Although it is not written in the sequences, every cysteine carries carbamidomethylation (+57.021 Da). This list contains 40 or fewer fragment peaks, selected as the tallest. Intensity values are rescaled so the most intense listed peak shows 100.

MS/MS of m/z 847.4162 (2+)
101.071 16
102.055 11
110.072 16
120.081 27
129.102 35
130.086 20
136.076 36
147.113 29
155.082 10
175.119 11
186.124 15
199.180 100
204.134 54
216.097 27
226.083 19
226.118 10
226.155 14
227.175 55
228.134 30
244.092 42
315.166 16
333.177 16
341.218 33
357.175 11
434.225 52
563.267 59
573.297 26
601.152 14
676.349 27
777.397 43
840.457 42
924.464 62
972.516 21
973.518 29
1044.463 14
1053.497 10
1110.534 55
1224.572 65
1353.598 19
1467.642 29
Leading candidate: LLNENGEFTIETEGK
Estimated confidence: secure, 99%
Molecular formula: C73H116N18O28
Cleavages seen: 13 of 14
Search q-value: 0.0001
Source protein: Glycine--tRNA ligase (gars1, A0AB13A8A7)
Residues: 543-557
Order not fixed by the main ion series: none
Matched peaks: 102.055 = E immonium | 120.081 = F immonium | 129.102 = y1-H2O | 130.086 = y1-NH3 | 147.113 = y1 | 186.124 = y2-H2O | 199.180 = a2 | 204.134 = y2 | 216.097 = int(NE-CO) | 226.083 = int(NE-H2O) | 227.175 = b2 | 228.134 = int(LN) | 244.092 = int(NE) | 315.166 = y3-H2O | 333.177 = y3 | 341.218 = b3 | 357.175 = int(LNE) | 434.225 = y4 | 563.267 = y5 | 676.349 = y6 | 777.397 = y7 | 924.464 = y8 | 1053.497 = y9 | 1110.534 = y10 | 1224.572 = y11 | 1467.642 = y13

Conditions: Species sampled: Danio rerio. Conditions of this sample: material: larval heads. Cleavage enzyme: trypsin. The experiment used Q Exactive as its mass spectrometer. Multiply charged fragments may be listed at their singly charged m/z, since the data were charge-deconvoluted.